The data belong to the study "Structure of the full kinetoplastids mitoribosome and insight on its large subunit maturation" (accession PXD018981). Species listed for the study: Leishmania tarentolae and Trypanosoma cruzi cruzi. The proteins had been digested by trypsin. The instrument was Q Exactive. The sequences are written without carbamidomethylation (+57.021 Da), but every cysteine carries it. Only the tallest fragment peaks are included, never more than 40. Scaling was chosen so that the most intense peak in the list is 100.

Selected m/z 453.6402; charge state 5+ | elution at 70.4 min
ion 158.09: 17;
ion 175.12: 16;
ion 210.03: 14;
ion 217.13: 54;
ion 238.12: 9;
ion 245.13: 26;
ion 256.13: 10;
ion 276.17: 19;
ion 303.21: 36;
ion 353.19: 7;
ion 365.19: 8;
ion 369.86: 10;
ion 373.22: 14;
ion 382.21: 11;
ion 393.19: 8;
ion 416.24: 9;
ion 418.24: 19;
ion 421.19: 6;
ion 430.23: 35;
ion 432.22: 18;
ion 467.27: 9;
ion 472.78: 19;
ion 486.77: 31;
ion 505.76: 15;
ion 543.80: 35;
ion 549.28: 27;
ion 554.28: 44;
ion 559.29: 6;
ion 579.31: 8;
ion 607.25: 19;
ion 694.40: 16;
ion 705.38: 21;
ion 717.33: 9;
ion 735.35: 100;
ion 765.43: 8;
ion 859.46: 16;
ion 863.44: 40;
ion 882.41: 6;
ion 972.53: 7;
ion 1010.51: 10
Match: TRLM[Oxidation]AGGRIAATWSASALVCR
Assignment confidence: 0.90
Mods: oxidation on M4; Formula: C95H162N32O28S2; Precursor mass error: -1.4 ppm; Intensity explained: 27%; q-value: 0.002; Protein: Uncharacterized protein (ECC02_010600, A0A7J6XRI8); Order taken from the database: T1-A5, G6-R8, A10-W13, S14-A15, S16-C20
Fragment matches: 863.44 (y8) | 430.23 (b8^2) | 486.77 (b9^2) | 705.38 (y6) | 432.22 (y8^2) | 158.09 (y1-17) | 859.46 (b8) | 175.12 (y1) | 353.19 (y6^2) | 972.53 (b9) | 559.29 (y16^3)